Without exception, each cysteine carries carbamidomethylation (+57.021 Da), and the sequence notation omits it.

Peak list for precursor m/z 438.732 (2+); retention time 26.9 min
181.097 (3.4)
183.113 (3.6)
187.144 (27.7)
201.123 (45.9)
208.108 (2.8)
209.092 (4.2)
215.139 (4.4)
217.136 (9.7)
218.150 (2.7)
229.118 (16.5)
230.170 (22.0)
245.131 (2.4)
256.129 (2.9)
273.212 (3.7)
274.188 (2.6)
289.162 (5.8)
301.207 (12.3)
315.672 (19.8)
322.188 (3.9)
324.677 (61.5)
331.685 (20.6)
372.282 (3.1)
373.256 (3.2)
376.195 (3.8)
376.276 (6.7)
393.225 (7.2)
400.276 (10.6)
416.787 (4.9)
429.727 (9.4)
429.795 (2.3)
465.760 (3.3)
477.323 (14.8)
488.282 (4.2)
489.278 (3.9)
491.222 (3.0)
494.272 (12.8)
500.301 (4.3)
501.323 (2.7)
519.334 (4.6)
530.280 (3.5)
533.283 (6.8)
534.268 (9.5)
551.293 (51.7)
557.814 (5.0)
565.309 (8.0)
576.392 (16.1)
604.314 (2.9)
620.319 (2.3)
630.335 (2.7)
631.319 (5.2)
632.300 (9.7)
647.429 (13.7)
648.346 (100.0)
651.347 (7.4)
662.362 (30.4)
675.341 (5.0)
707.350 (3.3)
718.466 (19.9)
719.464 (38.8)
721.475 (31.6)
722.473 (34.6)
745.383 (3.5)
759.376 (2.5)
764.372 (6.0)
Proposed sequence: VEPGTAFR
Estimated probability: 0.99
Modified residues: none
Molecular formula: C39H61N11O12
Share of listed intensity explained: 45%
Protein's organism: Chaetomium thermophilum
Observed mass: 875.449 Da
Order taken from the database: V1-E2, F7-R8
Peak identities: y2 +FR = 322.188 | y3 +A = 393.225 | y4 +T = 494.272 | y5 +G = 551.293 | y6 +P = 648.346 | y6++ = 324.677 | b2 +VE = 229.118 | y3-NH3 = 376.195 | y5-H2O = 533.283 | y5-NH3 = 534.268 | y6-H2O = 630.335 | y6-NH3 = 631.319 | y6-H2O++ = 315.672 | y7-H2O = 759.376 | a2 = 201.123 | parent-H2O++ = 429.727 | internal PGT = 256.129
Likely co-fragmented peptide: LGSMISNR/2 at m/z 439.23, with y2 = 289.162 | y4 = 489.278 | y5 = 620.319 | y6 = 707.350 | y7 = 764.372

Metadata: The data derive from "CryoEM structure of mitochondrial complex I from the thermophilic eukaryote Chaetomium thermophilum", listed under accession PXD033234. The sample analysed here came from Thermochaetoides thermophila. enzyme=trypsin. Fragment spectra were generated by HCD and measured on Orbitrap Fusion Lumos.